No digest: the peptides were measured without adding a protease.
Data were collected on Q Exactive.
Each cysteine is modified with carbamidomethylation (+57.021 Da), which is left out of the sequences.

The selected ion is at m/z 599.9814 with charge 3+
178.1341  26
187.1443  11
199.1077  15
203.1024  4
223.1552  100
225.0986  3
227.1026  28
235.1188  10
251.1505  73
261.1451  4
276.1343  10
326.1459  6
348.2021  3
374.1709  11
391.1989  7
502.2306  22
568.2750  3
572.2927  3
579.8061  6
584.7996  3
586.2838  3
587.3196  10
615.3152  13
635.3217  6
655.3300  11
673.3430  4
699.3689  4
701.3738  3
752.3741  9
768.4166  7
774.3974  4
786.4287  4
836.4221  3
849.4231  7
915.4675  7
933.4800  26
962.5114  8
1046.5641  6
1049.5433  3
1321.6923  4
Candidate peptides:
1. HIPEFQLPHLSHTIE, probability 99%
Calculated monoisotopic mass: 1796.9210 Da
Cleavages seen: 9 of 14
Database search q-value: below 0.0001
Source protein: Apolipoprotein B-100 (Apob, E9Q414)
Measured neutral mass: 1796.922 Da
Residues whose order the peaks leave open: H1-I2, F5-Q6, S11-T13, I14-E15
Assignments: PE-CO internal at 199.11; a2 at 223.16; SH internal at 225.10; PE internal at 227.10; PH internal at 235.12; b2 at 251.15; y2 at 261.15; FQ internal at 276.13; SHT internal at 326.15; b3 at 348.20; PEF internal at 374.17; PEFQ internal at 502.23; y5-H2O at 568.28; PHLSH internal at 572.29; y5 at 586.28; PEFQL internal at 615.32; PHLSHT internal at 673.34; y6 at 699.37; b6 at 752.37; y13++ at 774.40; y7 at 836.42; y8-H2O at 915.47; y8 at 933.48; b8 at 962.51; y9 at 1046.56; y11 at 1321.69